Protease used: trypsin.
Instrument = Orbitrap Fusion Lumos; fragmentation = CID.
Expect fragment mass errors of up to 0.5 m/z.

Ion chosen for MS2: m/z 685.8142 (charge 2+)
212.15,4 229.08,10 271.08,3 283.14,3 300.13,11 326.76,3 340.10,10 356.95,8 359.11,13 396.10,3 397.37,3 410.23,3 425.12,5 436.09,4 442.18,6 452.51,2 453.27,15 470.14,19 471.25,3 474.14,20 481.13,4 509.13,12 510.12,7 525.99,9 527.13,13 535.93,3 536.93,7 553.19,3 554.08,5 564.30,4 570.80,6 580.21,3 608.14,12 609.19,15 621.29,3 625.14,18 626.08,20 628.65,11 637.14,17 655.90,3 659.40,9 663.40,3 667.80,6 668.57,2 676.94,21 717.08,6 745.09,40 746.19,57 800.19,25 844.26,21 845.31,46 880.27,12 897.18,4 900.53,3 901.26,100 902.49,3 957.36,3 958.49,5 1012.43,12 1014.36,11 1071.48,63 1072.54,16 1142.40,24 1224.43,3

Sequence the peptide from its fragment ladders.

Precursor (2+) at m/z 685.8142: neutral mass 1369.614 Da.

The y series goes from the C-terminus, and its starting value is water plus a proton (19.018):
y 359.11: +340.09 = a gap, left open
y 474.14: +115.03 = D
y 637.14: +163.00 = Y
y 800.19: +163.05 = Y
y 901.26: +101.07 = T
y 1014.36: +113.10 = L/I
y 1071.48: +57.12 = G
y 1142.40: +70.92 = A
Subtracting the last y ion from MH+: 228.22 = a gap, left open

b series, read from the N-terminus, starting from a proton (1.007):
b 229.08: +228.07 = a gap, left open
b 300.13: +71.05 = A
b 356.95: +56.82 = G
b 470.14: +113.19 = L/I
b 897.18: +427.04 = a gap, left open
b 1012.43: +115.25 = D
b 1224.43: +212.00 = a gap that could be D + P, or L/I + V
How far from the last b ion to MH+ minus water? 128.18 = K/Q

Putting the steps together: [228.07]AGLTYYD[212.00](K/Q). This is not a full sequence. L stands for leucine or isoleucine, which have the same mass.

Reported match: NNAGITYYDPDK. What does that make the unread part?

228.07 = NN (calculated 228.086)
212.00 = PD (calculated 212.080)
The whole peptide comes to 1369.615 Da, against 1369.614 measured.

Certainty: 99%
Peak annotations:
y3: 359.11
y4: 474.14
y5: 637.14
y6: 800.19
y7: 901.26
y8: 1014.36
y9: 1071.48
y10: 1142.40
y11 2+: 628.65
b2: 229.08
b3: 300.13
b4: 356.95
b5: 470.14
b8: 897.18
b9: 1012.43
b11: 1224.43
y9-H2O 2+: 527.13
b2-NH3: 212.15
b3-NH3: 283.14
b4-NH3: 340.10
b5-NH3: 453.27
b6-H2O: 553.19
b6-NH3: 554.08
b8-NH3: 880.27
p-H2O 2+: 676.94
b5 isotope: 471.25
y9 isotope: 1072.54